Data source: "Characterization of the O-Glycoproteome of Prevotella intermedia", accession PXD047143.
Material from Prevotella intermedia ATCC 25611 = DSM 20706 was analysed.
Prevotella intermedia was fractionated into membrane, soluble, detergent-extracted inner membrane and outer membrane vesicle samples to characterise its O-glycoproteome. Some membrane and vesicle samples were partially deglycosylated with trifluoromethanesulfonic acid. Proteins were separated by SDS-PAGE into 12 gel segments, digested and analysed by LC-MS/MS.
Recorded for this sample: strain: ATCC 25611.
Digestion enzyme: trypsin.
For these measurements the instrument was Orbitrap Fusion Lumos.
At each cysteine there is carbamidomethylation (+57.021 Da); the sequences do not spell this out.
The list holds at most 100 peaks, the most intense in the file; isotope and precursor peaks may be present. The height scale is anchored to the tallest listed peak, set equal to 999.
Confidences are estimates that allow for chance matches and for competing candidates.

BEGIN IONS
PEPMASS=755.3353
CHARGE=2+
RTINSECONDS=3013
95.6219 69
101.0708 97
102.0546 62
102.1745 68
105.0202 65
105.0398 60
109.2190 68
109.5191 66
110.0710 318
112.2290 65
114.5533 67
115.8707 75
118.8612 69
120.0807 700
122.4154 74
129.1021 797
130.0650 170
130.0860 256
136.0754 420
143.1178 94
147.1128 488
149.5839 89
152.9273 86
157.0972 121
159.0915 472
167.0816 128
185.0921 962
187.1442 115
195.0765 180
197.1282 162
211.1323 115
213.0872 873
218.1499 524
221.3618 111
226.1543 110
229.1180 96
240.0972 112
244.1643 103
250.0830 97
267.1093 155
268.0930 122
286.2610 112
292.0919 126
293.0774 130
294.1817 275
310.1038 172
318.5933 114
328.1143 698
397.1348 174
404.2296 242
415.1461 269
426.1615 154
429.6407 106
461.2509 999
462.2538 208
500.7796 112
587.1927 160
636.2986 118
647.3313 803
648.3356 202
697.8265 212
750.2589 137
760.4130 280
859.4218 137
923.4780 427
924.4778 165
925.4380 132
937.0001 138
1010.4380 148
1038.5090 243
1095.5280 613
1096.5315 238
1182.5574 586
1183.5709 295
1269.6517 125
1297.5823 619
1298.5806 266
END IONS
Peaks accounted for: 461.2509 y4 | 185.0921 a2 | 213.0872 b2 | 647.3313 y5 | 129.1021 y1-H2O | 328.1143 b3 | 1297.5823 y11 | 1095.5280 y9 | 1182.5574 y10 | 218.1499 y2 | 147.1128 y1 | 159.0915 immonium W | 923.4780 y7 | 136.0754 immonium Y | 1183.5709 y10 M+1 | 760.4130 y6 | 415.1461 b4 | 1298.5806 y11 M+1 | 130.0860 y1-NH3 | 1038.5090 y8 | 404.2296 y3 | 1096.5315 y9 M+1 | 697.8265 y12++ | 462.2538 y4 M+1 | 648.3356 y5 M+1 | 195.0765 b2-H2O | 397.1348 b4-H2O | 310.1038 b3-H2O | 924.4778 y7 M+1 | 587.1927 b6 | 750.2589 b7
Putative peptide: DPDSGDYLWGWAK [very high, 99%]
Mods: none; Molecular formula: C70H92N16O22; Calculated mass: 1508.6572 Da; Precursor error: -0.8 ppm; Backbone bonds with an ion: 12 of 12; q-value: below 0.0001; Precursor neutral mass: 1508.656 Da